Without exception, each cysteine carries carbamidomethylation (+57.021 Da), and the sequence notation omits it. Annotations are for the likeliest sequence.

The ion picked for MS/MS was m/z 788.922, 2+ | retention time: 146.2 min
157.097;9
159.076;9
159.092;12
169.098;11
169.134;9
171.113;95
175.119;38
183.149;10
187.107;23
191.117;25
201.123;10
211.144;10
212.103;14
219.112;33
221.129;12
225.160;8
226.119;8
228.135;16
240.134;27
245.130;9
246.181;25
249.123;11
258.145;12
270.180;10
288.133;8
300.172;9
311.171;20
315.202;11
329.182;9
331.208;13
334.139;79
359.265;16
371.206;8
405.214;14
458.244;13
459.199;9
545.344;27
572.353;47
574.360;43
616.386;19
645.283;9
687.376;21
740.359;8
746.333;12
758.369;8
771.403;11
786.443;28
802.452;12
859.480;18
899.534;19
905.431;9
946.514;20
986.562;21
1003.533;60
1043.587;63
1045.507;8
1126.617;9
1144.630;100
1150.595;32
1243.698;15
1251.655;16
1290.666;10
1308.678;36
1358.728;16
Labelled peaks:
175.119 y1 +R
331.208 y3 +GV
572.353 y5 +QL
687.376 y6 +D
786.443 y7 +V
899.534 y8 +L
986.562 y9 +S
1043.587 y10 +G
1144.630 y11 +T
1243.698 y12 +V
1358.728 y13 +D
219.112 b2 +FA
334.139 b3 +D
1126.617 y11-H2O
191.117 a2
240.134 VTG-H2O internal
258.145 VTG internal
270.180 LGV internal
ID: FADVTGSLVDQLGVR
Probability correct: 99%
Chemical formula: C69H113N19O23
Matched intensity: 43%
Protein match: Alkyl hydroperoxide reductase C (ahpC, Q1LLZ7)
Location: 107-121
Termini: one end was not made by the enzyme
Stretches of unproven order: F1-A2, Q11-L12, G13-V14

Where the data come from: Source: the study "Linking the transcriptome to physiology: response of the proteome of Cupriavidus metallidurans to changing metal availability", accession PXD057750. The sample comes from Cupriavidus metallidurans CH34. Proteins were digested with trypsin. Measured on Orbitrap Exploris 480 (HCD).